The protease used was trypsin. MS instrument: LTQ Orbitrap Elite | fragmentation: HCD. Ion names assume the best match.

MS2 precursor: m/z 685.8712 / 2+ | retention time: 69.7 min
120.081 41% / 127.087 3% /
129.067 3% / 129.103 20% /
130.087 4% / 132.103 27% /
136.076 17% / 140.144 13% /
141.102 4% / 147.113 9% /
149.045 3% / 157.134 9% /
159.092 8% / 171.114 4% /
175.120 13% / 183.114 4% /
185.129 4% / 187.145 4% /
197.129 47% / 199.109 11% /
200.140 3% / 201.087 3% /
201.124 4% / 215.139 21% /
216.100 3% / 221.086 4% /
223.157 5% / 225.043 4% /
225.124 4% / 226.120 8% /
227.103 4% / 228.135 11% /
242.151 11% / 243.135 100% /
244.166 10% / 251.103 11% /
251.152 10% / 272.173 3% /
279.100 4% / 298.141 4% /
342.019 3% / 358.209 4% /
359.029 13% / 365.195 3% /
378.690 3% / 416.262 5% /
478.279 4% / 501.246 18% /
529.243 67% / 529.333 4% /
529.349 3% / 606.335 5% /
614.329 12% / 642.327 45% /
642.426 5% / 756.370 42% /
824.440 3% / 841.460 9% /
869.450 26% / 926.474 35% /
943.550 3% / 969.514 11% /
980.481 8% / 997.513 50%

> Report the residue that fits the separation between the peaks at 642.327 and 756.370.
Peak-to-peak difference 114.043; matches asparagine (N), residue mass 114.043.

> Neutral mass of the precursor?
1369.728 Da; that is (m/z − 1.00728) times 2.

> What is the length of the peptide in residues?
The peptide has 12 residues.

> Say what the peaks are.
y1 +L	132.103
b2 +DY	279.100
b4 +IH	529.243
b5 +I	642.327
b6 +N	756.370
b6++	378.690
b7 +I	869.450
b8 +G	926.474
b9 +A	997.513
y2-H2O	243.135
b9-NH3	980.481
a2	251.103
a4	501.246
a5	614.329
a7	841.460
a9	969.514
int(GA)	129.067
int(AL-CO)	157.134
int(IG)	171.114
int(AL)	185.129
int(IN-CO)	200.140
int(IH-CO)	223.157
int(IN)	228.135
int(IGA)	242.151
int(IH)	251.152
int(HIN)	365.195
int(IHIN)	478.279
imm. Y	136.076

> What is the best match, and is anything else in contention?
#1 DYIHINIGALEL (confidence 0.99)

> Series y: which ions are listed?
y1.

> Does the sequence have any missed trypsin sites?
No site was missed.

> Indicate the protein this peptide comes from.
Probable ATP-dependent RNA helicase DDX5 (DDX5, P17844), residues 296 to 307.